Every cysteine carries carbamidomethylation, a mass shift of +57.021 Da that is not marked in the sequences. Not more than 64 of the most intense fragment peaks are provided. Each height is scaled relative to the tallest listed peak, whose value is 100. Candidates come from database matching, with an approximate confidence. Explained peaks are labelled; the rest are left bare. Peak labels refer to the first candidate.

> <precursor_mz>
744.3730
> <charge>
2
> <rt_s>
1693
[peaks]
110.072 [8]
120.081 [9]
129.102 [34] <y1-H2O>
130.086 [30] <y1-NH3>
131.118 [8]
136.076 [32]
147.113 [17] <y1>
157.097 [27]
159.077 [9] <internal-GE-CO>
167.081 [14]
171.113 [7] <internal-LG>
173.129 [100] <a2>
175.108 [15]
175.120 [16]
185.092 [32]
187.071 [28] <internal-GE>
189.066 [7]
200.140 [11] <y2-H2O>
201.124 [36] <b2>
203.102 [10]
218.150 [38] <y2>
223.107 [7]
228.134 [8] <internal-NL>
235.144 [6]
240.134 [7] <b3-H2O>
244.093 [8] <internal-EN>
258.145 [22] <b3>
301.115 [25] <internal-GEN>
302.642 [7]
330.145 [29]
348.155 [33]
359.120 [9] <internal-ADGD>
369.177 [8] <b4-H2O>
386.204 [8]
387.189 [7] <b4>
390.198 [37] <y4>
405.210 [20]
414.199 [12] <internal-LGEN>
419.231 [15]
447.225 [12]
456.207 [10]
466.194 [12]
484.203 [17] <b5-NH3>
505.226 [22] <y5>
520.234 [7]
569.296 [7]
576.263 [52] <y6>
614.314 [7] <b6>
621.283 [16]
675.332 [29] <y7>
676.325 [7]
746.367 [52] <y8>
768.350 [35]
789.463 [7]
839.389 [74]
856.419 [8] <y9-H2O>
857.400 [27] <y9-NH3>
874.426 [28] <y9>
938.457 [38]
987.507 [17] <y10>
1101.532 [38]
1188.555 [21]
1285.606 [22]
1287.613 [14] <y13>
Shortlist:
* SLGENLQAVADGDAK, 99%
Elemental formula: C61H102N18O25 | Error: +3.4 ppm | Explained intensity: 54% | Cleavages seen: 12 of 14 | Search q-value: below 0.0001 | Precursor neutral mass: 1486.731 Da

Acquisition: Organism(s): Echinococcus multilocularis. The sample: material: metacestode vesicle tissue; method: nanoLC C18, Q Exactive, data-dependent label-free. Peptides were produced with trypsin as the protease. The fragments were produced by HCD.